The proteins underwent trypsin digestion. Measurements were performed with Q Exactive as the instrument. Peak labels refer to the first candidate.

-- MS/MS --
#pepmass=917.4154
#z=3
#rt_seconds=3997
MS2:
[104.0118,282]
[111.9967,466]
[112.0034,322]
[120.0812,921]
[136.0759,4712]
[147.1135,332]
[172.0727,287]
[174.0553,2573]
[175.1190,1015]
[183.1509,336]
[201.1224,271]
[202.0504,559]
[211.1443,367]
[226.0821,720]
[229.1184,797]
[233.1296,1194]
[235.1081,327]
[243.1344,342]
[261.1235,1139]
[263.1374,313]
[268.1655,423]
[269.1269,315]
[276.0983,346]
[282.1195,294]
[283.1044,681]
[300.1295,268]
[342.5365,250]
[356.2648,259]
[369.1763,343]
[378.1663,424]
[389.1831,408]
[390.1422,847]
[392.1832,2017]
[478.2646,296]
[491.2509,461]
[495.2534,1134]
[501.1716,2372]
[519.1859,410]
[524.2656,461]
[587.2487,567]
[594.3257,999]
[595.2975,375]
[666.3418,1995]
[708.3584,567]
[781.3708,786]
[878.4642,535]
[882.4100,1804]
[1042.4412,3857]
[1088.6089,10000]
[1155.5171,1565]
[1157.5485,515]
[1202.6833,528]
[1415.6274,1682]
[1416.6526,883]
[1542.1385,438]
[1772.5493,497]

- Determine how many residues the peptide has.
  It contains 24 residues.

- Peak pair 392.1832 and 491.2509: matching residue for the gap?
  gap=99.0677; residue=valine (V); residue mass=99.0684

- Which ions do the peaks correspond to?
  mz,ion
175.1190,y1 +R
524.2656,y4 +AMF
595.2975,y5 +A
666.3418,y6 +A
781.3708,y7 +D
882.4100,y8 +T
1042.4412,y9 +C(+57.02)
1155.5171,y10 +L
1415.6274,y12 +PY
229.1184,b2 +ID
392.1832,b3 +Y
491.2509,b4 +V
201.1224,a2
378.1663,internal-DYV
120.0812,imm. F
136.0759,imm. Y

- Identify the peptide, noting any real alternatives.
  IDYVIANGAEC(+57.02)EPYLC(+57.02)TDAAAMFR - 99%

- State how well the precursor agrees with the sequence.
  Error +2.1 ppm vs. calculated m/z 917.4135.

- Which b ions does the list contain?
  b2, b3 and b4.

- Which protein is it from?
  Ion-translocating oxidoreductase complex subunit C (nqrA, S6A3L1, Treponema pedis), residues 154 to 177.

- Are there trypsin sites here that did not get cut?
  No missed cleavages.